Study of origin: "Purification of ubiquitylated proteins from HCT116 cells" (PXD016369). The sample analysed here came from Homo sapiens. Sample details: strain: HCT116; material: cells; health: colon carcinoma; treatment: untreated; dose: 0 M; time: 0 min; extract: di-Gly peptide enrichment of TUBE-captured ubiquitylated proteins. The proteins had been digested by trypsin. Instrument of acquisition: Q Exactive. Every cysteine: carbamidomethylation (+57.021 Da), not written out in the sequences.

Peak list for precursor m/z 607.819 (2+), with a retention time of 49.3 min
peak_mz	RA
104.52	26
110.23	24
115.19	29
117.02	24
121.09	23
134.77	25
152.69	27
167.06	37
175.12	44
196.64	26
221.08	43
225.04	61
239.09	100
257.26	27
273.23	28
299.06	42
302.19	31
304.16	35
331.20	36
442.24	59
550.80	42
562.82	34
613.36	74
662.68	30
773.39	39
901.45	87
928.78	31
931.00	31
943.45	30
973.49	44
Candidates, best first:
1) K(gg)AQCPIVER 0.99
Mods: a diglycine remnant of ubiquitin on K1
Theoretical neutral mass: 1213.6237 Da
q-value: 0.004
Protein: Small ribosomal subunit protein uS7 (RPS5, P46782)
Location: 63-71
Order not fixed by the main ion series: K1-A2, P5-V7
Fragment ions:
- 901.45: y7
- 613.36: y5
- 442.24: b3
- 175.12: y1
- 773.39: y6
- 304.16: y2